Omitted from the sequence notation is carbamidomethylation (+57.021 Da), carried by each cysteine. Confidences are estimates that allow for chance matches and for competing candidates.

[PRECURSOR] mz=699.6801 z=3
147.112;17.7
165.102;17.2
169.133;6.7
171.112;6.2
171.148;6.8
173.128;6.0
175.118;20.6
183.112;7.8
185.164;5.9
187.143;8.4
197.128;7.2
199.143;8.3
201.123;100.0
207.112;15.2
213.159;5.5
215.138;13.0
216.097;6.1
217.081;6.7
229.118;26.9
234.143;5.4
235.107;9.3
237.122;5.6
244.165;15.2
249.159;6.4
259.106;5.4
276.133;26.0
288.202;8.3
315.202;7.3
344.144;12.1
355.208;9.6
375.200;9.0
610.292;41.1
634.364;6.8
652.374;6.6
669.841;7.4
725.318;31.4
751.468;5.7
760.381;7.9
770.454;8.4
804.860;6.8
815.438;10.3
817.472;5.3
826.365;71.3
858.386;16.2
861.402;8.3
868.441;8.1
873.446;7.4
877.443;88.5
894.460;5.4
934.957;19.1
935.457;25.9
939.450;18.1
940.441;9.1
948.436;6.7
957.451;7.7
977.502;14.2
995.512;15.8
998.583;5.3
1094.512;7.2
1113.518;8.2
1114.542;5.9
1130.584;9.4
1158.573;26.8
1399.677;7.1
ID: DLDPTRPVTYITDSNYAR
ID confidence: 99%
Modified residues: none; Formula: C91H141N25O32; Monoisotopic mass: 2096.0174 Da; Share of listed intensity explained: 66%; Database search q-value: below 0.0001; From protein: Beta-glucuronidase (GUSB, A0A671TNR7); Precursor neutral mass: 2096.018 Da; Stretches of unproven order: D1-L2, P4-R6, P7-V8, S14-A17
What each peak is:
m/z 169.13: PV-CO internal
m/z 175.12: y1
m/z 187.14: IT-CO internal
m/z 197.13: PV internal
m/z 201.12: a2
m/z 207.11: YA-CO internal
m/z 215.14: IT internal
m/z 217.08: TD internal
m/z 229.12: b2
m/z 235.11: YA internal
m/z 344.14: b3
m/z 355.21: PTR internal
m/z 610.29: y5
m/z 652.37: PTRPVT internal
m/z 725.32: y6
m/z 826.37: y7
m/z 868.44: y15-H2O(2+)
m/z 877.44: y15(2+)
m/z 894.46: b8
m/z 934.96: y16(2+)
m/z 935.46: y16(2+) isotope
m/z 939.45: y8
m/z 977.50: b9-H2O
m/z 995.51: b9
m/z 1130.58: a10
m/z 1158.57: b10
m/z 1399.68: y12

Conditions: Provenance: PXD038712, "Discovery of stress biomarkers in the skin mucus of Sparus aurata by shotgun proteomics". This one is from Sparus aurata. The sample: material: skin mucus; treatment: hypoxia. Proteolysis: trypsin. MS instrument: Q Exactive.